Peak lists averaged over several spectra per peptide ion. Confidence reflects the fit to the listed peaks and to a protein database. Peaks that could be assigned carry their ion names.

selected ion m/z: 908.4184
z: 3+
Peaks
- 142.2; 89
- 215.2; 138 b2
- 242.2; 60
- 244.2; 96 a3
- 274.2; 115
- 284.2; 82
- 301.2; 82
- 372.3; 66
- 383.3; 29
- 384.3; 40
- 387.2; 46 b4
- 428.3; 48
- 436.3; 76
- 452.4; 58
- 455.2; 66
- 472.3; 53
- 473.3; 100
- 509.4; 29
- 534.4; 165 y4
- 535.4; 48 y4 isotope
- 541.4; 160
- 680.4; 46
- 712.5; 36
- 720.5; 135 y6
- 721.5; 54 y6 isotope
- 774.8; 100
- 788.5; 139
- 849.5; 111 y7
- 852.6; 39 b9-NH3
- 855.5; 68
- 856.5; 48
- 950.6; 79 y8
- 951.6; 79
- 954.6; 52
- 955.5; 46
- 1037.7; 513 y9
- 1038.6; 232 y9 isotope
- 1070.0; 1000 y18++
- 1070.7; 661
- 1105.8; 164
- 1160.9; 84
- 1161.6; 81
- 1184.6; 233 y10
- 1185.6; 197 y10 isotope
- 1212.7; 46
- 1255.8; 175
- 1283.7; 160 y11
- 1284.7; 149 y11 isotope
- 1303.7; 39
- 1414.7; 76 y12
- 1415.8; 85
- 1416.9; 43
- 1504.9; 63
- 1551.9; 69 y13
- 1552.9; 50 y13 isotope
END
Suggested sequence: ITGDQAPGETW[+15.9949]HMVFSTEGEVPYR (0.70); alternatively ITGDQAPGETWHM[+15.9949]VFSTEGEVPYR (0.30)

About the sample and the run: The sample originates from Zea mays. The spectra were recorded with HCD fragmentation. Fragment masses are of low resolution, good to about 0.5 m/z.